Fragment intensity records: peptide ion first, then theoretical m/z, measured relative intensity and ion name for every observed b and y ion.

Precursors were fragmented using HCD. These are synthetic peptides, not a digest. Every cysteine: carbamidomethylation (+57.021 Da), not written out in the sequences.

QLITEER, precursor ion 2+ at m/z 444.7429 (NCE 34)
175.12 26 y1
242.15 7 b2
267.63 1 y4^2
304.16 45 y2
324.17 1 y5^2
355.23 2 b3
433.20 21 y3
534.25 100 y4
647.34 88 y5
760.42 12 y6

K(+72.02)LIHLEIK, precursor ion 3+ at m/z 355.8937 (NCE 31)
147.11 53 y1
195.12 6 y3^2
251.67 11 y4^2
260.20 62 y2
282.68 21 b4^2
314.21 30 b2
320.19 100 y5^2
339.22 25 b5^2
376.74 60 y6^2
389.24 15 y3
403.74 21 b6^2
427.29 15 b3
433.28 37 y7^2
460.28 1 b7^2
502.32 43 y4
564.35 27 b4
639.38 36 y5
677.43 9 b5
752.47 5 y6
806.48 18 b6
865.55 1 y7
919.56 1 b7

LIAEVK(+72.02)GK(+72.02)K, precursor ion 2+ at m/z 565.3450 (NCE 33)
147.11 9 y1
227.18 26 b2
298.21 6 b3
302.69 1 y4^2
347.23 5 y2
352.22 1 y5^2
404.25 23 y3
416.74 1 y6^2
427.26 2 b4
604.37 21 y4
703.43 20 y5
832.48 19 y6
903.51 100 y7
1016.60 8 y8

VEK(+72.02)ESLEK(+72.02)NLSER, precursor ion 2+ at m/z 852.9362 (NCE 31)
175.12 79 y1
229.12 31 b2
304.16 20 y2
391.19 46 y3
429.23 70 b3
504.28 12 y4
558.28 25 b4
601.30 13 b9^2
618.32 30 y5
638.82 8 y10^2
645.31 2 b5
738.88 5 y11^2
758.39 7 b6
818.44 65 y6
887.44 3 b7
947.48 85 y7
1060.56 26 y8
1147.60 100 y9
1276.64 69 y10
1476.75 21 y11

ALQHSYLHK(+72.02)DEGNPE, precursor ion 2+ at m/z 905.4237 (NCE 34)
185.13 8 b2
245.11 100 y2
450.25 7 b4
537.28 6 b5
700.34 13 b6
783.37 6 b13^2
813.43 16 b7
950.48 9 b8

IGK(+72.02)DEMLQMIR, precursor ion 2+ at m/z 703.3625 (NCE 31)
171.11 12 b2
175.12 100 y1
288.20 14 y2
308.15 1 b5^2
371.23 15 b3
419.24 7 y3
547.30 5 y4
660.39 15 y5
791.43 14 y6
859.42 2 b7
920.47 16 y7
1035.50 27 y8
1118.52 1 b9
1231.61 1 b10
1235.61 7 y9
1292.63 12 y10

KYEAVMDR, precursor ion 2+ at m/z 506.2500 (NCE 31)
175.12 79 y1
290.15 4 y2
292.17 16 b2
296.16 2 b5^2
361.68 1 b6^2
419.19 11 b7^2
421.19 22 y3
492.25 6 b4
520.25 20 y4
591.29 36 y5
720.33 86 y6
722.35 4 b6
837.38 1 b7
883.40 100 y7